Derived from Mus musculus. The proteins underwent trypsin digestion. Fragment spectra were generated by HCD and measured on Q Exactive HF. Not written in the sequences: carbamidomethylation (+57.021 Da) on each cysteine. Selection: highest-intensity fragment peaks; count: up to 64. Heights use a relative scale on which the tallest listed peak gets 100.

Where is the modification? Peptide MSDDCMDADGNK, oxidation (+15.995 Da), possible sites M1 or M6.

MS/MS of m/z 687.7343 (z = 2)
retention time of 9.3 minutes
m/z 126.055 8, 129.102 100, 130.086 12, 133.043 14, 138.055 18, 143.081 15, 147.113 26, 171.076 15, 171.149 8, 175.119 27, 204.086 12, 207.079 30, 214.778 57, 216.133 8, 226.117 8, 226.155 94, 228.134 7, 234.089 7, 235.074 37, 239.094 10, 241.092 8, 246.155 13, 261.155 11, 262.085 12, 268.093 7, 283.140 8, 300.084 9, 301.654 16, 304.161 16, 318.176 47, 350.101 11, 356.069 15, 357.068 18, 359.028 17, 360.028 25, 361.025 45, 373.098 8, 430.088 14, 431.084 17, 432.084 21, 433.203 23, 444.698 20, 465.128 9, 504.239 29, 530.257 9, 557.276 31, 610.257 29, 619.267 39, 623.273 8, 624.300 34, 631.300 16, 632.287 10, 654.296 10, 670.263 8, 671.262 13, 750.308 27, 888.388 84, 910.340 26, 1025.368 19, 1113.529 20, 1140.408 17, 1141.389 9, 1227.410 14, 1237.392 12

Ion evidence (b2+ at 235.074, y7+ at 750.308 and y8+ at 910.340) fits M1, not M6. M1 is the modified position, so the peptide reads M(+15.99)SDDCMDADGNK.

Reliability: 99%
Annotation:
y1+ +K: 147.113
y2+ +N: 261.155
y3+ +G: 318.176
y4+ +D: 433.203
y5+ +A: 504.239
y6+ +D: 619.267
y7+ +M: 750.308
y8+ +C: 910.340
y9+ +D: 1025.368
b2+ +M(+15.99)S: 235.074
b3+ +D: 350.101
b4+ +D: 465.128
y1-H2O+: 129.102
y1-NH3+: 130.086
b2-CH4SO+: 171.076
a2+: 207.079
immonium C(cam): 133.043